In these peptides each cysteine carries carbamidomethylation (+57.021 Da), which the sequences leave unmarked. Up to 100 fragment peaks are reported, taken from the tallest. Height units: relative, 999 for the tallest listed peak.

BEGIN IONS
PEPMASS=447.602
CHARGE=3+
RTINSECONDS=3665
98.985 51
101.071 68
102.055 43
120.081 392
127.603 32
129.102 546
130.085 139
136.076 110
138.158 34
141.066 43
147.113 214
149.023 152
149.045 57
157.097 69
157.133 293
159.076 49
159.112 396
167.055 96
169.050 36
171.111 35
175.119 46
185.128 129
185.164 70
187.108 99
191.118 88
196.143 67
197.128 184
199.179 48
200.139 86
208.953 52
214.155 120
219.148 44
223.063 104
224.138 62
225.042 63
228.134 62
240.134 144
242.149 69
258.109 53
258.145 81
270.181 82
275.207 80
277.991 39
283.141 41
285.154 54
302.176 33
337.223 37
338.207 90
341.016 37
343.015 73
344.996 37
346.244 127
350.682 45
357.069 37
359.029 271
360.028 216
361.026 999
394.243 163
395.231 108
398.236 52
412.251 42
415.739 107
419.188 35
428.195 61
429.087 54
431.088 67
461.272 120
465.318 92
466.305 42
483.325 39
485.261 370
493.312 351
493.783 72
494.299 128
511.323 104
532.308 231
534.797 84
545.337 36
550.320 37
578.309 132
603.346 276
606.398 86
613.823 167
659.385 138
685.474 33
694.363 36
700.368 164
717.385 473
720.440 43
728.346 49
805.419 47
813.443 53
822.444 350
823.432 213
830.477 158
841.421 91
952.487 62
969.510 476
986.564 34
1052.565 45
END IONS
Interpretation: QLLGVINAADAKK
Estimated confidence: high
Alternatives: none
Modifications: none
Calculated mass: 1339.7823 Da
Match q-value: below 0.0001
Protein match: Quaternary amine transport ATP-binding protein (BATR1942_20135, A0ABM5M468)
Neutral mass: 1339.784 Da
Assignments:
147.11 → y1
275.21 → y2
346.24 → y3
461.27 → y4
532.31 → y5
603.35 → y6
302.18 → y6^2
717.39 → y7
830.48 → y8
415.74 → y8^2
986.56 → y10
493.78 → y10^2
550.32 → y11^2
242.15 → b2
412.25 → b4
511.32 → b5
129.10 → y1-H2O
130.09 → y1-NH3
258.15 → y5-NH3^2
700.37 → y7-NH3
350.68 → y7-NH3^2
813.44 → y8-NH3
224.14 → b2-H2O
337.22 → b3-H2O
338.21 → b3-NH3
394.24 → b4-H2O
395.23 → b4-NH3
493.31 → b5-H2O
494.30 → b5-NH3
606.40 → b6-H2O
720.44 → b7-H2O
101.07 → a1
214.16 → a2
483.33 → a5
258.11 → int. AAD
270.18 → int. LGV
Likely also present: IASVFYNRLEK (3+), giving b2 185.13, y4 545.34, y5 659.39, y6 822.44, y7 969.51

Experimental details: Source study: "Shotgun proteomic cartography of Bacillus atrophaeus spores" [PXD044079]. The biological source of the sample is Bacillus atrophaeus ATCC 9372. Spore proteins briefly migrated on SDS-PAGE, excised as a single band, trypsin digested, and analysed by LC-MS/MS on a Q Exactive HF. Sample details: strain: ATCC 9372; material: spores; extract: SDS-PAGE single band, trypsin digest. For digestion, trypsin was used. The measurements were made on Q Exactive HF.